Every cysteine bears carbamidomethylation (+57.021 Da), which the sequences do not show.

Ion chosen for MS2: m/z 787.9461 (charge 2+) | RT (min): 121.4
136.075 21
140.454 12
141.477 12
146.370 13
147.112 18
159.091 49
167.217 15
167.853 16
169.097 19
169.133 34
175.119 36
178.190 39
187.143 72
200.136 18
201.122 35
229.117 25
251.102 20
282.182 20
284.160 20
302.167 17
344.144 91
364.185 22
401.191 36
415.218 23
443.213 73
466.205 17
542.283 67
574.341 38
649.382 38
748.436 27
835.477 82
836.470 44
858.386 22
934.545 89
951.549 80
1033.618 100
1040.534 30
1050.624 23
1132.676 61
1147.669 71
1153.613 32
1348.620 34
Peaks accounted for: 147.112 [y1] | 201.122 [a2] | 229.117 [b2] | 344.144 [b3] | 415.218 [a4] | 443.213 [b4] | 542.283 [b5] | 649.382 [y6] | 748.436 [y7] | 835.477 [y8] | 934.545 [y9] | 1033.618 [y10] | 1132.676 [y11]
Proposed peptides:
1) DLDVVVVSVAGAFRK, very strong, 99%
PTMs: none | Formula: C71H119N19O21 | Theoretical neutral mass: 1573.8828 Da | Precursor error: -3.3 ppm | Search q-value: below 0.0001 | Protein match: Atlastin-3 (ATL3, Q6DD88) | Protein positions: 57-71

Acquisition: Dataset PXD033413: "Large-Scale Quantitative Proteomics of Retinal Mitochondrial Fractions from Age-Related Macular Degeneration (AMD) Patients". Sample: Homo sapiens. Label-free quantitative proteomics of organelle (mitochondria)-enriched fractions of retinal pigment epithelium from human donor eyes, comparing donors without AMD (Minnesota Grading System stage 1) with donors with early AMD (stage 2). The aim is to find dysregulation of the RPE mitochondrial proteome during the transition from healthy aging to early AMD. Experimental condition: material: retinal pigment epithelium, organelle-enriched fraction; clinical group: early AMD (Minnesota Grading System stage 2). Digestion: trypsin. Source instrument: Orbitrap Fusion Lumos.